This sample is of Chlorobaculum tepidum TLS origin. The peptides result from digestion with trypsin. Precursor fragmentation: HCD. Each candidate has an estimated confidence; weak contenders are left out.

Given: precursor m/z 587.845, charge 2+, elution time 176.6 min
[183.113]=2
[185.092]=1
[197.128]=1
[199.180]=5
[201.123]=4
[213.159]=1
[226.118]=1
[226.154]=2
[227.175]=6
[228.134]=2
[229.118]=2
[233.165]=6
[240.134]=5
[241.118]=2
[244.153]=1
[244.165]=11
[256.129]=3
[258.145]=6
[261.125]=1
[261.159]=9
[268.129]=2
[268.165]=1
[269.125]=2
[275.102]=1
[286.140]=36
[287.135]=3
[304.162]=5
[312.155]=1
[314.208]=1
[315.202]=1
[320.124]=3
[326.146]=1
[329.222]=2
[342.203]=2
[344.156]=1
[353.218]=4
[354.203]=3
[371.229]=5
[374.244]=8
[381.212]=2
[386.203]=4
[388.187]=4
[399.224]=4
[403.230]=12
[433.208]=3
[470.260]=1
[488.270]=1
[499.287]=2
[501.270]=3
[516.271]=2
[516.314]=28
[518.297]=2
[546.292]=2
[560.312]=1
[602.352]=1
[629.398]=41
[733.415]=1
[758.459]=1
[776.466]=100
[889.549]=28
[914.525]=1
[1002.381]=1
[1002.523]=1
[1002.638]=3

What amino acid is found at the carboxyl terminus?
Arginine, R.

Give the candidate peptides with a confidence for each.
* GDLLFLLVER [99%]

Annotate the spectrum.
y2 at 304.162, y3 at 403.230, y4 at 516.314, y5 at 629.398, y5++ at 315.202, y6 at 776.466, y7 at 889.549, y8 at 1002.638, b3 at 286.140, b4 at 399.224, b5 at 546.292, y2-NH3 at 287.135, y3-NH3 at 386.203, y4-NH3 at 499.287, y6-H2O at 758.459, b3-H2O at 268.129, b4-H2O at 381.212, a3 at 258.145, a4 at 371.229, a5 at 518.297, int. LL-CO at 199.180, int. DL-CO at 201.123, int. LV at 213.159, int. LL at 227.175, int. DL at 229.118, int. LF-CO at 233.165, int. LF at 261.159, int. DLL at 342.203, int. LLF at 374.244

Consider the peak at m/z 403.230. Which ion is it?
m/z 403.230 represents y3, namely the last 3 residues (VER), charge 1+.

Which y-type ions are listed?
y2, y3, y4, y5, y6, y7 and y8.

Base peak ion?
The annotation at m/z 776.466 is y6, which stands for the last 6 residues (FLLVER), charge 1+.